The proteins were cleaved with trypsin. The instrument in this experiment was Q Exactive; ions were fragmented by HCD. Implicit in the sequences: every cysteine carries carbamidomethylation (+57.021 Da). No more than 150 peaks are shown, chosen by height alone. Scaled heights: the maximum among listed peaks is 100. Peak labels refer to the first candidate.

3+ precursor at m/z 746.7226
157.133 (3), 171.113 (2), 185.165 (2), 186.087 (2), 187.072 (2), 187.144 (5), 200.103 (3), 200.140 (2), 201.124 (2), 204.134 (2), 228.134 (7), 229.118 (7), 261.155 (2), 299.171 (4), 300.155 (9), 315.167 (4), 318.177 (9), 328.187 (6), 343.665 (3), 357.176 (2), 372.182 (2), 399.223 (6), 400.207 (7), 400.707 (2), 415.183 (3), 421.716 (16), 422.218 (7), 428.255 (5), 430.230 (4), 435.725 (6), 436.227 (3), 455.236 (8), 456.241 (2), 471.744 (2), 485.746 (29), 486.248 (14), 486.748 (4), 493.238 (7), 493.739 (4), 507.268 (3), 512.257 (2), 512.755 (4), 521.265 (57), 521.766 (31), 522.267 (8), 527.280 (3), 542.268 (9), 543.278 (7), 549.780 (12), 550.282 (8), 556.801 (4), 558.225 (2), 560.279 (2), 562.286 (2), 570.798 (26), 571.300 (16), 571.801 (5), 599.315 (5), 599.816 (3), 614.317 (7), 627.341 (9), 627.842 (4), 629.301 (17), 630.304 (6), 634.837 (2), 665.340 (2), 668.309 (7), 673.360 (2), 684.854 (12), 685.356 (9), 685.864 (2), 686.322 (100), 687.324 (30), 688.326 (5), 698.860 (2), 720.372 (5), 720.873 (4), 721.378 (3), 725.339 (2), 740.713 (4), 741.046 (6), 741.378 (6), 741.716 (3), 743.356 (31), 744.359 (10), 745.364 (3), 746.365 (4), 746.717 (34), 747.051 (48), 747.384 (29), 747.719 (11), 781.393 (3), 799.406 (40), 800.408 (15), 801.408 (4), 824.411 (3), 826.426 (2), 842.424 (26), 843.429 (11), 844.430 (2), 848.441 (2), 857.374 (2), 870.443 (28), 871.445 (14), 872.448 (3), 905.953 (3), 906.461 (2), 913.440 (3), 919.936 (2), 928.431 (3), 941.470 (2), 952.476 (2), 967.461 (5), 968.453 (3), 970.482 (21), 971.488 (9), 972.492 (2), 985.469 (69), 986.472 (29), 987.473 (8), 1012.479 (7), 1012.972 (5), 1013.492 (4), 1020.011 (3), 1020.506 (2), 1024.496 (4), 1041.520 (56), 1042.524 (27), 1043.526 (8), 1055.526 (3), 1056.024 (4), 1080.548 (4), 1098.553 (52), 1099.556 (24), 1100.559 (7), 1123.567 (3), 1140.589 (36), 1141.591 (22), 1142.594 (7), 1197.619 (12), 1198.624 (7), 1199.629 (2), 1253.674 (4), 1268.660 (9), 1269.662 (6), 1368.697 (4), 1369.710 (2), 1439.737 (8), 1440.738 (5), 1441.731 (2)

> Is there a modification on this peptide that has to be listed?
No, nothing to report.

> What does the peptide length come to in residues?
Residues: 23.

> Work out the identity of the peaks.
204.13: y2 +GK
261.16: y3 +G
318.18: y4 +G
455.24: y5 +H
542.27: y6 +S
629.30: y7 +S
686.32: y8 +G
343.67: y8++
799.41: y9 +I
400.21: y9++
870.44: y10 +A
435.73: y10++
985.47: y11 +D
493.24: y11++
1098.55: y12 +I
549.78: y12++
1197.62: y13 +V
599.32: y13++
1268.66: y14 +A
634.84: y14++
698.86: y15++ +Q
848.44: y18++ +AEV
905.95: y19++ +D
1020.01: y21++ +DI
1055.53: y22++ +A
200.14: b2 +KA
315.17: b3 +D
428.26: b4 +I
614.32: b6 +DA
743.36: b7 +E
372.18: b7++
842.42: b8 +V
421.72: b8++
970.48: b9 +Q
485.75: b9++
1041.52: b10 +A
521.27: b10++
1140.59: b11 +V
570.80: b11++
1253.67: b12 +I
627.34: b12++
1368.70: b13 +D
684.85: b13++
1439.74: b14 +A
720.37: b14++
668.31: y8-H2O
781.39: y9-H2O
967.46: y11-H2O
1080.55: y12-H2O
824.41: b8-H2O
952.48: b9-H2O
1024.50: b10-NH3
512.26: b10-H2O++
512.76: b10-NH3++
1123.57: b11-NH3
562.29: b11-NH3++
740.71: precursor-H2O+++
741.05: precursor-NH3+++
746.72: precursor+++
171.11: AV internal
187.07: AD internal
200.10: QA internal
201.12: DI-CO internal
228.13: VQ internal
229.12: DI internal
299.17: VQA internal
300.16: ADI internal
328.19: VID internal
357.18: EVQ internal
399.22: AVID internal
415.18: ADID internal
400.71: y9++ iso1
422.22: b8++ iso1
436.23: y10++ iso1
456.24: y5 iso1
486.25: b9++ iso1
486.75: b9++ iso2
493.74: y11++ iso1
521.77: b10++ iso1
522.27: b10++ iso2
550.28: y12++ iso1
571.30: b11++ iso1
571.80: b11++ iso2
599.82: y13++ iso1
627.84: b12++ iso1
630.30: y7 iso1
685.36: b13++ iso1
685.86: b13++ iso2
687.32: y8 iso1
688.33: y8 iso2
720.87: b14++ iso1
721.38: b14++ iso2
741.38: precursor-NH3+++ iso1
741.72: precursor-NH3+++ iso2
744.36: b7 iso1
745.36: b7 iso2
747.05: precursor+++ iso1
747.38: precursor+++ iso2
747.72: precursor+++ iso3
800.41: y9 iso1
801.41: y9 iso2
843.43: b8 iso1
844.43: b8 iso2
871.45: y10 iso1
872.45: y10 iso2
906.46: y19++ iso1
971.49: b9 iso1
972.49: b9 iso2
986.47: y11 iso1
987.47: y11 iso2
1020.51: y21++ iso1
1042.52: b10 iso1
1043.53: b10 iso2
1056.02: y22++ iso1
1099.56: y12 iso1
1100.56: y12 iso2
1141.59: b11 iso1
1142.59: b11 iso2
1198.62: y13 iso1
1199.63: y13 iso2
1269.66: y14 iso1
1369.71: b13 iso1
1440.74: b14 iso1
1441.73: b14 iso2

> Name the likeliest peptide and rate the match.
{"KADIDAEVQAVIDAIGSSHGGGK": "90%"}

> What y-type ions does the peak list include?
y2, y3, y4, y5, y6, y7, y8, y9, y10, y11, y12, y13, y14, y15, y18, y19, y21 and y22.